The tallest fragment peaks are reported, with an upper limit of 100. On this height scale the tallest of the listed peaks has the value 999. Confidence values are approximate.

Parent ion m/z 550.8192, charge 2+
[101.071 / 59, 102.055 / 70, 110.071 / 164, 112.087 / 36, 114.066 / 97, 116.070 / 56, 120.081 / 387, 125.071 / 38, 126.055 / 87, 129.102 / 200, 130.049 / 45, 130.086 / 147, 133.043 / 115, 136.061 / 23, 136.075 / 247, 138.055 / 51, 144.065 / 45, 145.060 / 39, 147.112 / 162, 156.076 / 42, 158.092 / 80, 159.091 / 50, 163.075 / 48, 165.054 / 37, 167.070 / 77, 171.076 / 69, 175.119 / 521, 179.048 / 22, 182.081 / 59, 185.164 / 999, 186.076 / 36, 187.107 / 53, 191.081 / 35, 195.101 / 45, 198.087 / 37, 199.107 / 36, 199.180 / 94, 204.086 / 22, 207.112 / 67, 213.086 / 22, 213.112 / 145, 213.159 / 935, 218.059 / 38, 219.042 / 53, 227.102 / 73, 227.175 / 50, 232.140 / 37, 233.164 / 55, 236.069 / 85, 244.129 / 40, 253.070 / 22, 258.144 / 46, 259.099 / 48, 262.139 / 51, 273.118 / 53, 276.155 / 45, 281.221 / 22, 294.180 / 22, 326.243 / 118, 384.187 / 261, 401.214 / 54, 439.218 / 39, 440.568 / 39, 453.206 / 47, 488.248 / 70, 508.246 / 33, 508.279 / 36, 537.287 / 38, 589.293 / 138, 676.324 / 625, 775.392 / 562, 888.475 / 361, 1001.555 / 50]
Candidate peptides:
1. VLIVSTSPER: firm
Molecular formula: C48H85N13O16; Monoisotopic mass: 1099.6237 Da; Error: +0.1 ppm; Explained intensity: 59%; Backbone bonds with an ion: 8 of 9
Peaks accounted for:
102.06,immonium E
112.09,immonium R-17
158.09,y1-17
175.12,y1
185.16,a2
187.11,int. VS
199.11,int. PE-28
199.18,int. LI-28
213.16,b2
227.10,int. PE
227.18,int. LI
326.24,b3
384.19,y3-17
401.21,y3
488.25,y4
589.29,y5
676.32,y6
775.39,y7
888.48,y8
1001.56,y9

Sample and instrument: Material from Rattus norvegicus was analysed. Sample details: method: nanoLC-MS/MS, data-dependent acquisition, label-free. Digestion was done with trypsin.